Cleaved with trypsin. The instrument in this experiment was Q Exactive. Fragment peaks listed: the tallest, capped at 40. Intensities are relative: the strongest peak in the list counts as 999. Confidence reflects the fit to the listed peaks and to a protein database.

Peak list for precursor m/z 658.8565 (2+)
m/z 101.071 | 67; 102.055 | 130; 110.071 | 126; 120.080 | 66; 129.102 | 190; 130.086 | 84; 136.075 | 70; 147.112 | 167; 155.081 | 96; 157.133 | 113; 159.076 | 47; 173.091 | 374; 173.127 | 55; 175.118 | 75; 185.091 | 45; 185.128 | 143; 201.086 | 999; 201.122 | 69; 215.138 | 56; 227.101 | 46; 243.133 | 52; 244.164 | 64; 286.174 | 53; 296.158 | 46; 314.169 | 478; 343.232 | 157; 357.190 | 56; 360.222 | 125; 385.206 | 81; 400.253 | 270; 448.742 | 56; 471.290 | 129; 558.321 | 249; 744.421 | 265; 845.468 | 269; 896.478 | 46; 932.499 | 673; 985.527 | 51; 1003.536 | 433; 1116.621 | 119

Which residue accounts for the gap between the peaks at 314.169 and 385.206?
Observed difference: 71.037. Matching residue: alanine (A). Residue mass: 71.037.

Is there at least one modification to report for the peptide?
Negative.

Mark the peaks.
102.06: E immonium
129.10: y1-H2O
130.09: y1-NH3
147.11: y1
155.08: internal GP
157.13: internal LA-CO
159.08: internal AS
173.09: a2
185.13: internal LA
201.09: b2
215.14: internal EL-CO
243.13: internal EL
286.17: a3
296.16: b3-H2O
314.17: b3
343.23: y3
385.21: b4
400.25: y4
471.29: y5
558.32: y6
744.42: y8
845.47: y9
932.50: y10
985.53: y11-H2O
1003.54: y11
1116.62: y12

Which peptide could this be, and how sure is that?
AELASTSVSAGPVK (confidence 99%)

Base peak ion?
The peak at m/z 201.086 comes from b2, that is, the first 2 residues (AE), charge 1+.